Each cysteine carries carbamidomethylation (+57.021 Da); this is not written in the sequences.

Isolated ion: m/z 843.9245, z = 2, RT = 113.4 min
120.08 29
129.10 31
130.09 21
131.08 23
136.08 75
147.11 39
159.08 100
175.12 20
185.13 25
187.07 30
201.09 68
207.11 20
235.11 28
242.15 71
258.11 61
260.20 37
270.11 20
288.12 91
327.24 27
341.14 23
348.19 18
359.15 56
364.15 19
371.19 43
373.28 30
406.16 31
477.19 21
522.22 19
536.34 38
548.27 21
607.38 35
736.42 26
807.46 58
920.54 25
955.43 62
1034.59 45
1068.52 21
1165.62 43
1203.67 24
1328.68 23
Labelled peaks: 147.11 is y1 +K, 260.20 is y2 +L, 373.28 is y3 +L, 536.34 is y4 +Y, 607.38 is y5 +A, 736.42 is y6 +E, 807.46 is y7 +A, 920.54 is y8 +L, 1034.59 is y9 +N, 1165.62 is y10 +M, 1328.68 is y11 +Y, 159.08 is b2 +TG, 288.12 is b3 +E, 359.15 is b4 +A, 522.22 is b5 +Y, 129.10 is y1-H2O, 130.09 is y1-NH3, 270.11 is b3-H2O, 341.14 is b4-H2O, 131.08 is a2, 185.13 is internal LA, 187.07 is internal GE, 201.09 is internal EA, 207.11 is internal AY-CO, 235.11 is internal AY, 258.11 is internal GEA, 348.19 is internal AYL, 364.15 is internal EAY, 136.08 is imm(Y)
Proposed sequence: TGEAYMNLAEAYLLK (prob. 99%)
Modified residues: none; Elemental formula: C76H119N17O24S; Precursor mass error: +0.6 ppm; Explained intensity: 75%; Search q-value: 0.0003

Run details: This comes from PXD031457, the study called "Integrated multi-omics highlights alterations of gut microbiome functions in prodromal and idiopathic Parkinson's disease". Sample conditions: organism: human gut metagenome; material: feces. The digestion used trypsin. Which instrument? Q Exactive HF.